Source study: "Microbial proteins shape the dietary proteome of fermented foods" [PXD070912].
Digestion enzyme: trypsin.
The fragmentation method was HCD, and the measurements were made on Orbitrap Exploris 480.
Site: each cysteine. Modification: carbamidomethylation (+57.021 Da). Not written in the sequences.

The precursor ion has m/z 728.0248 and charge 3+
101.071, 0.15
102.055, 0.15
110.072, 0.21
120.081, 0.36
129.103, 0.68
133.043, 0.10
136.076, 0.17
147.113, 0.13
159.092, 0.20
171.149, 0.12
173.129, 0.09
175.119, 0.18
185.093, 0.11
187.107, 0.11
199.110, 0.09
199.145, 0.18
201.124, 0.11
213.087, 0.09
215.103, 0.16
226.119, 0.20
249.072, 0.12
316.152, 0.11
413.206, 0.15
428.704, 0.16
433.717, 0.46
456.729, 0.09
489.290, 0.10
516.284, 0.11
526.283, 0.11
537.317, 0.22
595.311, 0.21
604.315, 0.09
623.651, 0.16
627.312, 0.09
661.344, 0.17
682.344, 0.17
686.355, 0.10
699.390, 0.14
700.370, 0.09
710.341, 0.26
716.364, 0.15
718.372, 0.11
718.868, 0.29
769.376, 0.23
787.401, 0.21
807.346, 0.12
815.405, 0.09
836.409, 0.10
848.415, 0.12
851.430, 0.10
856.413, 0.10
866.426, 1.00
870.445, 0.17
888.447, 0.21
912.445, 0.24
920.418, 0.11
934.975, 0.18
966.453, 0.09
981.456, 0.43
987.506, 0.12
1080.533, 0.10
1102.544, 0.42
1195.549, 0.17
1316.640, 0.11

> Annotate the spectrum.
120.08 [imm(F)] | 129.10 [y1-H2O] | 136.08 [imm(Y)] | 147.11 [y1] | 173.13 [TV-CO internal] | 185.09 [PS internal] | 187.11 [VD-CO internal] | 199.11 [y3^2] | 201.12 [TV internal] | 213.09 [PD internal] | 215.10 [VD internal] | 226.12 [b2-H2O] | 316.15 [TVD internal] | 433.72 [y8^2] | 595.31 [y5] | 682.34 [y6] | 716.36 [b6] | 769.38 [y7] | 787.40 [b7] | 848.42 [y8-H2O] | 866.43 [y8] | 870.45 [b8-H2O] | 888.45 [b8] | 912.45 [y17-H2O^2] | 966.45 [b18-NH3^2] | 981.46 [y9] | 1080.53 [y10] | 1102.54 [b10] | 1195.55 [y11] | 1316.64 [b12]

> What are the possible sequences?
1) DKPDFLATVDVDPSSPTYSK (very strong, 99%)

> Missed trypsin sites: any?
It has none.

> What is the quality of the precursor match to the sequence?
The error is +2.2 ppm, given a calculated m/z of 728.0232.

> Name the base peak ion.
m/z 866.426 is identified as y8, representing the last 8 residues (PSSPTYSK), charge 1+.